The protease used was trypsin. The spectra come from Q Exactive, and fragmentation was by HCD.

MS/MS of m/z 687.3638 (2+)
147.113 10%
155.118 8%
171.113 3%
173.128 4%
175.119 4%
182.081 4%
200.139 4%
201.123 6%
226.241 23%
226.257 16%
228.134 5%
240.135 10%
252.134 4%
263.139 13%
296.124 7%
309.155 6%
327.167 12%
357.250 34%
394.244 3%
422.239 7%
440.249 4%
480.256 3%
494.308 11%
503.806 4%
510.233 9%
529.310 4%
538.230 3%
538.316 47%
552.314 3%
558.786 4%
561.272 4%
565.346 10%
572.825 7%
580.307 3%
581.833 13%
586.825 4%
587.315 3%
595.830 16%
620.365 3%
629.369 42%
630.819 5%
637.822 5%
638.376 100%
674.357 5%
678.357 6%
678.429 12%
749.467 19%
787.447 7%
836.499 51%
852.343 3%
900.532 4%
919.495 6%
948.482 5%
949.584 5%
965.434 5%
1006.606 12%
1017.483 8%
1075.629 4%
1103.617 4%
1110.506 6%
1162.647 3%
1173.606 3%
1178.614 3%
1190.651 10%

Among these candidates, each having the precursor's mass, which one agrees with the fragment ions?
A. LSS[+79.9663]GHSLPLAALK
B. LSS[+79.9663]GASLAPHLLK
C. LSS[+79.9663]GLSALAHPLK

Best fit: C
Matched b and y ions: 8 for A, 9 for B and 15 for C.

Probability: 99%
Fragment ions:
mz,ion
147.11,y1
357.25,y3
494.31,y4
565.35,y5
678.43,y6
749.47,y7
836.50,y8
949.58,y9
1006.61,y10
503.81,y10++
1173.61,y11
630.82,y12++
201.12,b2
538.23,b5
1017.48,b10
1075.63,y11-H3PO4
538.32,y11-H3PO4++
581.83,y12-H3PO4++
327.17,b4-H3PO4
440.25,b5-H3PO4
919.50,b10-H3PO4
173.13,a2
510.23,a5
638.38,precursor-H3PO4++
678.36,precursor-H2O++
171.11,int GL